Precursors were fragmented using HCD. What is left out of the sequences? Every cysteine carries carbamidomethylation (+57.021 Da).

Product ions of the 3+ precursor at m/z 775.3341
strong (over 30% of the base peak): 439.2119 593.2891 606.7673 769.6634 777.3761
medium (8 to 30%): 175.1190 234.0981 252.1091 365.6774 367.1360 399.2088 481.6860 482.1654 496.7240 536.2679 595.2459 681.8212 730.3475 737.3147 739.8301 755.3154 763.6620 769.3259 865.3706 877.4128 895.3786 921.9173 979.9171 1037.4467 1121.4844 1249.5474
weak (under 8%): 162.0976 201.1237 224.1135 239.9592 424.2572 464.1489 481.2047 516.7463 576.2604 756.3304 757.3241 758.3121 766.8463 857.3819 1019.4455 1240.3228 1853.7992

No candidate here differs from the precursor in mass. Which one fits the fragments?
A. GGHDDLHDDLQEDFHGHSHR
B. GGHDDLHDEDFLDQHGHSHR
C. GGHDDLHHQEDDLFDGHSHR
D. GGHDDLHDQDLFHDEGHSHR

The answer is GGHDDLHDDLQEDFHGHSHR, option A. Matched b and y ion counts: 19 for A, 12 for B, 10 for C and 11 for D.

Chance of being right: 99%
Interpreted peaks: 175.1190 [y1], 224.1135 [a3], 234.0981 [b3-H2O], 252.1091 [b3], 365.6774 [y6++], 367.1360 [b4], 399.2088 [y3], 439.2119 [y7++], 464.1489 [b5-H2O], 481.2047 [internal HDDL], 481.6860 [b9++], 482.1654 [b5], 496.7240 [y8++], 536.2679 [y4], 576.2604 [y5-NH3], 593.2891 [y5], 595.2459 [b6], 681.8212 [y11++], 730.3475 [y6], 737.3147 [y18+++], 769.3259 [p-H2O+++], 769.6634 [p-NH3+++], 865.3706 [y14++], 877.4128 [y7], 921.9173 [y15++], 1121.4844 [y9], 1249.5474 [y10]